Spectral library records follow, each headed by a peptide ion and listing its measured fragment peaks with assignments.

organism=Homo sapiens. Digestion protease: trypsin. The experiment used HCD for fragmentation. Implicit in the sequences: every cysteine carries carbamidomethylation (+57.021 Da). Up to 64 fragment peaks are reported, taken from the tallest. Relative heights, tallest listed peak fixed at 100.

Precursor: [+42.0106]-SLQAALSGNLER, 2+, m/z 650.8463
```text
mz 120.081, rel_int 6
mz 129.102, rel_int 3
mz 136.076, rel_int 3
mz 147.113, rel_int 5
mz 155.118, rel_int 2
mz 158.093, rel_int 1, label y1-NH3
mz 171.150, rel_int 3
mz 175.119, rel_int 8, label y1
mz 197.129, rel_int 17
mz 200.102, rel_int 1, label int. QA
mz 212.103, rel_int 1
mz 214.155, rel_int 3, label int. LQ-CO
mz 215.139, rel_int 8, label a2
mz 219.150, rel_int 2
mz 225.123, rel_int 11, label b2-H2O
mz 227.139, rel_int 6
mz 230.163, rel_int 8
mz 242.151, rel_int 10, label int. LQ
mz 243.134, rel_int 2, label b2
mz 246.182, rel_int 7
mz 262.153, rel_int 2
mz 315.171, rel_int 6
mz 325.188, rel_int 6
mz 353.182, rel_int 23, label b3-H2O
mz 355.073, rel_int 2
mz 356.751, rel_int 1
mz 359.029, rel_int 12
mz 371.194, rel_int 2, label b3
mz 377.232, rel_int 11
mz 382.209, rel_int 2
mz 386.480, rel_int 2
mz 387.204, rel_int 2
mz 388.189, rel_int 3
mz 393.254, rel_int 5
mz 405.215, rel_int 7
mz 409.245, rel_int 7
mz 424.220, rel_int 13, label b4-H2O
mz 442.234, rel_int 2, label b4
mz 453.246, rel_int 2
mz 455.189, rel_int 3
mz 486.272, rel_int 2
mz 495.258, rel_int 6, label b5-H2O
mz 504.283, rel_int 2
mz 520.778, rel_int 7, label y10-H2O(2+)
mz 531.298, rel_int 2, label y4
mz 554.202, rel_int 2
mz 560.346, rel_int 100
mz 588.311, rel_int 18, label y5
mz 589.332, rel_int 21
mz 592.359, rel_int 2
mz 615.361, rel_int 2
mz 632.377, rel_int 7
mz 633.360, rel_int 18
mz 675.344, rel_int 37, label y6
mz 788.426, rel_int 34, label y7
mz 828.631, rel_int 2
mz 859.462, rel_int 29, label y8
mz 897.134, rel_int 2
mz 930.504, rel_int 34, label y9
mz 1041.514, rel_int 2
mz 1058.565, rel_int 7, label y10
mz 1073.425, rel_int 2
mz 1123.631, rel_int 2
mz 1299.546, rel_int 2
```
Reliability: 0.99

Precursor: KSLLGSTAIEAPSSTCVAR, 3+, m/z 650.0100
```text
mz 102.056, rel_int 19, label immonium E
mz 120.081, rel_int 11
mz 129.103, rel_int 53
mz 130.087, rel_int 3
mz 136.076, rel_int 14
mz 141.102, rel_int 10, label int. AP-CO
mz 146.064, rel_int 4
mz 147.113, rel_int 13
mz 157.098, rel_int 4, label int. PS-CO
mz 169.097, rel_int 5, label int. AP
mz 169.134, rel_int 8
mz 171.150, rel_int 9
mz 175.120, rel_int 15, label y1
mz 185.092, rel_int 5, label int. PS
mz 199.145, rel_int 5
mz 201.124, rel_int 4, label int. SL
mz 209.092, rel_int 4
mz 217.137, rel_int 8
mz 226.119, rel_int 10
mz 228.135, rel_int 3
mz 240.135, rel_int 4
mz 243.135, rel_int 5, label int. IE
mz 245.133, rel_int 10
mz 246.156, rel_int 4, label y2
mz 260.198, rel_int 4
mz 314.201, rel_int 5
mz 370.720, rel_int 4, label b8-H2O(2+)
mz 381.220, rel_int 9
mz 439.214, rel_int 57, label y8(2+)
mz 474.732, rel_int 9, label y9(2+)
mz 487.337, rel_int 4
mz 492.785, rel_int 4
mz 500.790, rel_int 5, label b10(2+)
mz 505.256, rel_int 9, label y4
mz 519.626, rel_int 18
mz 519.959, rel_int 24
mz 531.280, rel_int 4
mz 539.266, rel_int 3
mz 550.297, rel_int 5
mz 586.312, rel_int 3
mz 606.304, rel_int 10, label y5
mz 610.303, rel_int 3
mz 627.273, rel_int 3
mz 631.317, rel_int 4, label y12(2+)
mz 692.410, rel_int 12
mz 692.909, rel_int 16
mz 693.336, rel_int 17, label y6
mz 729.426, rel_int 12
mz 740.429, rel_int 4, label b8-H2O
mz 758.442, rel_int 38, label b8
mz 780.368, rel_int 32, label y7
mz 853.411, rel_int 9
mz 860.399, rel_int 11, label y8-NH3
mz 860.471, rel_int 4
mz 871.526, rel_int 22, label b9
mz 877.421, rel_int 100, label y8
mz 948.457, rel_int 14, label y9
mz 958.531, rel_int 3
mz 973.587, rel_int 10
mz 983.547, rel_int 3, label b10-NH3
mz 1000.568, rel_int 25, label b10
mz 1071.603, rel_int 19, label b11
mz 1077.501, rel_int 11, label y10
mz 1099.587, rel_int 5
```
Reliability: 0.99